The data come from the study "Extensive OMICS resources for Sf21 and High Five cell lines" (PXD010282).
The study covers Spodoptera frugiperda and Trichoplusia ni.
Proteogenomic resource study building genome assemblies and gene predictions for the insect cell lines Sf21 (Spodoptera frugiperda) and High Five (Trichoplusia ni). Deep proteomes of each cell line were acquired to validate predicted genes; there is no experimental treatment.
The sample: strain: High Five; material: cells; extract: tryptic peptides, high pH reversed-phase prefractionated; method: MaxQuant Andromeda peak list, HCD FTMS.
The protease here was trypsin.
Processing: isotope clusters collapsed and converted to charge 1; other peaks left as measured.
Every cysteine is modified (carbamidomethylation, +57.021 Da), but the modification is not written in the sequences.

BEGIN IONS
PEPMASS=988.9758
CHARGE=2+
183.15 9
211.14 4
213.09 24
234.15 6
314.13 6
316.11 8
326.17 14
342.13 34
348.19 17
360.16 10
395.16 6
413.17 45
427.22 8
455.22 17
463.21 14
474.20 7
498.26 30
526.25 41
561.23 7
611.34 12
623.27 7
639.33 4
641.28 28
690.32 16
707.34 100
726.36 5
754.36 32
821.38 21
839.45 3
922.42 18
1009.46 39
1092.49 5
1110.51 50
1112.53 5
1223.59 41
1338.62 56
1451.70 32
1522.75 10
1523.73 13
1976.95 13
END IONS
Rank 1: LPDEALDLTSTNPFDNSK [99%]
Mods: none
Formula: C85H133N21O33
Calculated monoisotopic mass: 1975.9375 Da
Precursor mass error: -0.2 ppm
Matched intensity: 95%
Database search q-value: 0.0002
Protein match: Piwi-like protein Ago3 (LOC113491833, A0A7E5V964)
Residues: 240-257
Species: Trichoplusia ni
Neutral mass: 1975.937 Da
Residues the ladder does not order: L1-P2, P13-F14, S17-K18
Annotation:
| m/z | ion |
|---|---|
| 234.15 | y2 |
| 348.19 | y3 |
| 463.21 | y4 |
| 707.34 | y6 |
| 821.38 | y7 |
| 922.42 | y8 |
| 1009.46 | y9 |
| 1110.51 | y10 |
| 1223.59 | y11 |
| 1338.62 | y12 |
| 1451.70 | y13 |
| 726.36 | y13²⁺ |
| 1522.75 | y14 |
| 211.14 | b2 |
| 326.17 | b3 |
| 455.22 | b4 |
| 526.25 | b5 |
| 639.33 | b6 |
| 754.36 | b7 |
| 690.32 | y6-NH3 |
| 1092.49 | y10-H2O |
| 183.15 | a2 |
| 427.22 | a4 |
| 498.26 | a5 |
| 611.34 | a6 |
| 1976.95 | precursor |
| 213.09 | PD internal |
| 316.11 | DEA internal |
| 342.13 | PDE internal |
| 360.16 | PFD internal |
| 413.17 | PDEA internal |
| 474.20 | NPFD internal |
| 561.23 | PFDNS internal |
| 641.28 | PDEALD internal |